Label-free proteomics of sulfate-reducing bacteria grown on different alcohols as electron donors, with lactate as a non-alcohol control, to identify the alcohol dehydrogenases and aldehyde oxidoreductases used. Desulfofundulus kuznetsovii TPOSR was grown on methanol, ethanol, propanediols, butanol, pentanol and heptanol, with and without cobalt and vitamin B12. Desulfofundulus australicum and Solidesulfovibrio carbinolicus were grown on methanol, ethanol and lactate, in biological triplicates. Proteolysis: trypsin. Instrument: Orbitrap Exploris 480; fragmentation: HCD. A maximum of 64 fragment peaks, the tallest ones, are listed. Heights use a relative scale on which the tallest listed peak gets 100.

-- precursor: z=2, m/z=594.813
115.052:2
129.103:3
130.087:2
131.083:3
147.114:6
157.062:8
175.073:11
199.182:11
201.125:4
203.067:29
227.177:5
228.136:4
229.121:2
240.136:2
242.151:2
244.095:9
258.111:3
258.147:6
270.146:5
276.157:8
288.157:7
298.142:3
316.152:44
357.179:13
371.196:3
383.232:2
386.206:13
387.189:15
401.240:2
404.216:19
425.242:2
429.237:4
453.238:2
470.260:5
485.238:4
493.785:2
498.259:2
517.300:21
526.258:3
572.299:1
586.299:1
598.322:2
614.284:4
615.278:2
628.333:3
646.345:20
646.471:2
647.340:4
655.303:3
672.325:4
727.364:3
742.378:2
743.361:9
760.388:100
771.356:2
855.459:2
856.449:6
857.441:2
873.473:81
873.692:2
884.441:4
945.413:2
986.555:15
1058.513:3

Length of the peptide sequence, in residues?
10 amino acid residues.

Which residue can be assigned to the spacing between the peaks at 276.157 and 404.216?
The interval measures 128.059 and matches glutamine (Q), residue mass 128.059.

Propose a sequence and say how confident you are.
SDILNEIQEK (99%)

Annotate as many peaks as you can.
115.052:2 unknown
129.103:3 y1-H2O
130.087:2 y1-NH3
131.083:3 unknown
147.114:6 y1
157.062:8 unknown
175.073:11 a2
199.182:11 int IL-CO
201.125:4 int DI-CO
203.067:29 b2
227.177:5 int IL
228.136:4 int LN
229.121:2 int DI
240.136:2 unknown
242.151:2 int IQ
244.095:9 int NE
258.111:3 int QE
258.147:6 y2-H2O
270.146:5 unknown
276.157:8 y2
288.157:7 a3
298.142:3 b3-H2O
316.152:44 b3
357.179:13 int LNE
371.196:3 int EIQ
383.232:2 unknown
386.206:13 y3-H2O
387.189:15 y3-NH3
401.240:2 a4
404.216:19 y3
425.242:2 unknown
429.237:4 b4
453.238:2 unknown
470.260:5 int ILNE
485.238:4 int NEIQ
493.785:2 y8²⁺
498.259:2 unknown
517.300:21 y4
526.258:3 b5-NH3
572.299:1 unknown
586.299:1 parent-NH3²⁺
598.322:2 unknown
614.284:4 unknown
615.278:2 unknown
628.333:3 y5-H2O
646.345:20 y5
646.471:2 unknown
647.340:4 unknown
655.303:3 b6-NH3
672.325:4 b6
727.364:3 unknown
742.378:2 y6-H2O
743.361:9 y6-NH3
760.388:100 y6
771.356:2 unknown
855.459:2 y7-H2O
856.449:6 y7-NH3
857.441:2 unknown
873.473:81 y7
873.692:2 unknown
884.441:4 unknown
945.413:2 unknown
986.555:15 y8
1058.513:3 unknown

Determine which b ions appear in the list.
b2, b3, b4 and b6.

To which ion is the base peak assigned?
m/z 760.388 is due to y6, that is, the last 6 residues (NEIQEK), charge 1+.